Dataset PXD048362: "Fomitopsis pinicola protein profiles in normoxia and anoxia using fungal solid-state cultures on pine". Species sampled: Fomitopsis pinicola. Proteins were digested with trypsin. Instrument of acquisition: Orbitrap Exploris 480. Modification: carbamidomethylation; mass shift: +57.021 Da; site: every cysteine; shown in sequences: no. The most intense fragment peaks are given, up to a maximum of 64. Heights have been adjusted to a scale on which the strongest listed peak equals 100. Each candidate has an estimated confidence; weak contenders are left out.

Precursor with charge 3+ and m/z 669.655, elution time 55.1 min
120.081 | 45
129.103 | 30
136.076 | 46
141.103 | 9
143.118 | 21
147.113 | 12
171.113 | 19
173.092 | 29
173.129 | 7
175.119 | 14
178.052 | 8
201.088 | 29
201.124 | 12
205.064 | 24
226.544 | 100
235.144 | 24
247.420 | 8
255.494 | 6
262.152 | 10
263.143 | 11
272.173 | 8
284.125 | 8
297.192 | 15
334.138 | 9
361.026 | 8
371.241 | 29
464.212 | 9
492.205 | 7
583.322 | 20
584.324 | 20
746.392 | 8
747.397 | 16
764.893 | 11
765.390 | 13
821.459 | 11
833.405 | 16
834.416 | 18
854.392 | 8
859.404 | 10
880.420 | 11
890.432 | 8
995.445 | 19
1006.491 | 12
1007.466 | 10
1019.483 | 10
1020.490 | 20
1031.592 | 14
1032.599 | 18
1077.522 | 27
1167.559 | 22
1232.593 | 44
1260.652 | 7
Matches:
* AEYDPAKPCVEAVLDSSR	90%
Modifications: only the fixed ones
Calculated monoisotopic mass: 2005.9415 Da
Share of listed intensity explained: 26%
Cleavages seen: 7 of 17
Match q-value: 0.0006
Annotation: 175.119 y1, 262.152 y2, 464.212 y4, 747.397 y7, 1232.593 y11, 764.893 y14 2+, 201.088 b2, 173.092 a2, 284.125 internal-DPA, 297.192 internal-PAK, 136.076 imm Y, 765.390 y14 2+ M+1